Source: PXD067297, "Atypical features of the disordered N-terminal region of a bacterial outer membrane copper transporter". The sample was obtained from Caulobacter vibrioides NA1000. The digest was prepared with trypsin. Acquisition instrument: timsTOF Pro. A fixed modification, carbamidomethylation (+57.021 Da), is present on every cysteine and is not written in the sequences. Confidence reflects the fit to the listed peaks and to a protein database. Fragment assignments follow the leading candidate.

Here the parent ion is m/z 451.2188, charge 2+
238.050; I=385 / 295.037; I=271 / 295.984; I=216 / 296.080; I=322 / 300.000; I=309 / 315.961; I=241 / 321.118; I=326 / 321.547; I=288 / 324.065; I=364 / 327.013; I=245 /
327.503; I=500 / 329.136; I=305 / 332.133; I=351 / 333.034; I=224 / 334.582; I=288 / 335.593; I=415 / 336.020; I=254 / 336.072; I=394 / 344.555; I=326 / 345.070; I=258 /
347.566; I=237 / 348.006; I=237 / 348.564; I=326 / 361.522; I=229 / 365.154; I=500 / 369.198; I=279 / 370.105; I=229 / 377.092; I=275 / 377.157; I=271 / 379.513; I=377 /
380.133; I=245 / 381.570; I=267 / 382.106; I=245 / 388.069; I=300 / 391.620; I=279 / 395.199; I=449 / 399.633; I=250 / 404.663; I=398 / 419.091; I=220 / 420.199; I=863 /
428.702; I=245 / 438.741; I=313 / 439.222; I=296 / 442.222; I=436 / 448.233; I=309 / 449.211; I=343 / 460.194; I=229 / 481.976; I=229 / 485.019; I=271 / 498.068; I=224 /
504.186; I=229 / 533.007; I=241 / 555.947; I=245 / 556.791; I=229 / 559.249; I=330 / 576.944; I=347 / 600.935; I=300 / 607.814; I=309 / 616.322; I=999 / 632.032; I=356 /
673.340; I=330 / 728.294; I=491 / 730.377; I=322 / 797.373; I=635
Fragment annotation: 448.233 y3 +CLR, 616.322 y5 +PA, 673.340 y6 +G, 730.377 y7 +G, 365.154 b5-H2O, 442.222 precursor-H2O++
Putative IDs:
* NGGGPACLR [0.90]
Formula: C35H60N14O12S
Matched intensity: 14%
Order not fixed by the main ion series: N1-G2, P5-A6, C7-R9